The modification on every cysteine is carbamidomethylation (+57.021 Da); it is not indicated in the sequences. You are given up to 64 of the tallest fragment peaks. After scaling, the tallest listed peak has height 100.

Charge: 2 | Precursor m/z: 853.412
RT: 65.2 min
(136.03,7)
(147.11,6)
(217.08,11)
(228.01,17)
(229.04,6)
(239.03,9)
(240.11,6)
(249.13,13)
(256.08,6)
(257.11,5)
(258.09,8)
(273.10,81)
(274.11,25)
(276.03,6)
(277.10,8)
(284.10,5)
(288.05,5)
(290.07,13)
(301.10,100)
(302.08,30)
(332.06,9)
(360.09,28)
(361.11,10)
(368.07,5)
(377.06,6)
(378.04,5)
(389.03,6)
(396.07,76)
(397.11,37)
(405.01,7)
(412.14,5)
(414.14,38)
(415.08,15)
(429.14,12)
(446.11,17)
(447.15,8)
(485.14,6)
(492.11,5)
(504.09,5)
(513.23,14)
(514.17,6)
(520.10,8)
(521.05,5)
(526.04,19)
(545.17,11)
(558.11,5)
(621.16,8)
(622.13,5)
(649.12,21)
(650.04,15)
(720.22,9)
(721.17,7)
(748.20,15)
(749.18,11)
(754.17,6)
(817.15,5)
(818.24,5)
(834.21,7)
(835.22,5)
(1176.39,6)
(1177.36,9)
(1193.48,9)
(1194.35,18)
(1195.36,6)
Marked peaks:
147.11  y1 +K
332.06  y3 +GQ
446.11  y4 +N
545.17  y5 +V
834.21  y7 +CE
1193.48  y10 +PFD
301.10  b2 +HY
414.14  b3 +I
513.23  b4 +V
258.09  y2-17
429.14  y4-17
1176.39  y10-17
396.07  b3-18
273.10  a2
485.14  a4
136.03  imm. Y
415.08  b3 isotope
514.17  b4 isotope
Best hit: HYIVPFDCEVNGQK (very high)
Modifications: only the fixed ones | Molecular formula: C76H112N20O23S | Monoisotopic mass: 1704.7930 Da | Share of listed intensity explained: 48% | Protein: Uncharacterized protein ORF125 (ORF125, F1D1E8) | Residues whose order the peaks leave open: H1-Y2, P5-D7, C8-E9, G12-Q13

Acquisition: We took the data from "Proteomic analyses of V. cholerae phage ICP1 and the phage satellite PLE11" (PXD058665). Organisms in this study: Vibrio cholerae O1 biovar El Tor str. N16961 and Vibrio phage ICP1_2006_E. The proteins had been digested by trypsin. Data were collected with HCD fragmentation on Orbitrap Fusion Lumos. Fragments were measured at unit resolution, so match them within 0.5 m/z.